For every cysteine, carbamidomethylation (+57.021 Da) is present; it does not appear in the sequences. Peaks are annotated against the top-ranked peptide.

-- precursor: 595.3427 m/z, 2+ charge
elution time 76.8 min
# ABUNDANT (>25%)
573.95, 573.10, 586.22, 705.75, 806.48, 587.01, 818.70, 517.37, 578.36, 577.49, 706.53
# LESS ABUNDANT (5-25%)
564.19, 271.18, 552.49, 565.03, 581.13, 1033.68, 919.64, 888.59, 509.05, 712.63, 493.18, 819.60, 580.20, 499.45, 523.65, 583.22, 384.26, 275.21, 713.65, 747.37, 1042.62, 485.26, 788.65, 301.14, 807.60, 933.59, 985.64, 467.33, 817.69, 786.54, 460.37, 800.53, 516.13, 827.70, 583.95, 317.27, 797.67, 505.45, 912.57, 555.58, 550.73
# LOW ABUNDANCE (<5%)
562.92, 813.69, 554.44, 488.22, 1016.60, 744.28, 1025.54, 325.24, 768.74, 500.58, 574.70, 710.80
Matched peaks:
| m/z | ion |
|---|---|
| 271.18 | b2 |
| 275.21 | y2 |
| 384.26 | b3 |
| 460.37 | y8++ |
| 467.33 | b4-H2O |
| 485.26 | b4 |
| 505.45 | y4 |
| 517.37 | y9++ |
| 554.44 | b5-H2O |
| 586.22 | prec-H2O++ |
| 786.54 | b7 |
| 806.48 | y7 |
| 807.60 | y7 13C |
| 919.64 | y8 |
| 1016.60 | y9-NH3 |
| 1033.68 | y9 |
Best candidate: [+43.0058]-INLTSITEKK
Estimated probability: 85%
Modifications: carbamylation on the N-terminus
Formula: C51H92N14O18
Monoisotopic mass: 1188.6714 Da
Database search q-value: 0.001
Protein match: Ribosomal RNA small subunit methyltransferase G (rsmG, P25813)
Location: 39-48
Observed mass: 1188.671 Da

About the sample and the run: The sample derives from Bacillus subtilis subsp. subtilis str. 168. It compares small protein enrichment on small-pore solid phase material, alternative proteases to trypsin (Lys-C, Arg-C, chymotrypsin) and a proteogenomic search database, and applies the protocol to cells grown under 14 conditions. Sample conditions: strain: 168 trp+; material: cells; extract: Lys-C digest; method: LTQ Orbitrap Elite, CID. The sample was digested using trypsin. Fragmentation technique: CID. Fragment tolerance: 0.5 m/z.